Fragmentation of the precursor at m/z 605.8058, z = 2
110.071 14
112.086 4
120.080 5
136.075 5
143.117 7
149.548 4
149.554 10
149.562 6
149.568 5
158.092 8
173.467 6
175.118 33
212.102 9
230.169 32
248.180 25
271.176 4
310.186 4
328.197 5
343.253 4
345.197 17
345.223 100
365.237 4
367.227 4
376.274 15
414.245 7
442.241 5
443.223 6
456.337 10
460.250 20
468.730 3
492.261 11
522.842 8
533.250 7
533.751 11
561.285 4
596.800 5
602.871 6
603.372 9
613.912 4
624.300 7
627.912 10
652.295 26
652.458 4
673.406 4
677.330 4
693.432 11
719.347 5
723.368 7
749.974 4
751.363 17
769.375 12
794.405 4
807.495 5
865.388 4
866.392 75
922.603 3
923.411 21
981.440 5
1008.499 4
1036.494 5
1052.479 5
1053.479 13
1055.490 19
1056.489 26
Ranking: {"(tmt)-DFC(cam)VN(deam)GLR": "99%"}
Modified residues: a TMT 6/10/11-plex tag on the N-terminus, carbamidomethylation on C3 and deamidation on N5; Share of listed intensity explained: 57%; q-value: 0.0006; Protein match: Putative aminotransferase class I and II family protein (CTHT_0036500, G0S7D8); Organism: Chaetomium thermophilum; Precursor neutral mass: 1209.597 Da
Identified fragments: 112.086: imm(R-NH3), 120.080: imm(F), 158.092: y1-NH3, 175.118: y1, 230.169: tag ion, 271.176: y2-NH3, 328.197: y3-NH3, 345.197: b1, 345.223: y3, 442.241: y4-H2O, 443.223: y4-NH3, 460.250: y4, 492.261: b2, 596.800: precursor-H2O++, 624.300: a3, 652.295: b3, 719.347: y6, 723.368: a4, 751.363: b4, 866.392: b5, 923.411: b6, 1008.499: a7, 1036.494: b7

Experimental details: Derived from Thermochaetoides thermophila. Recorded for this sample: strain: CGMCC 3.17990; material: mycelium; medium: CCM medium; time: 3 days growth; temperature: 30, 50 and 55 °C mixed in one TMT set; fraction: 12. Protein digestion was performed with trypsin. The mass spectrometer used was Q Exactive Plus, with HCD as the fragmentation method.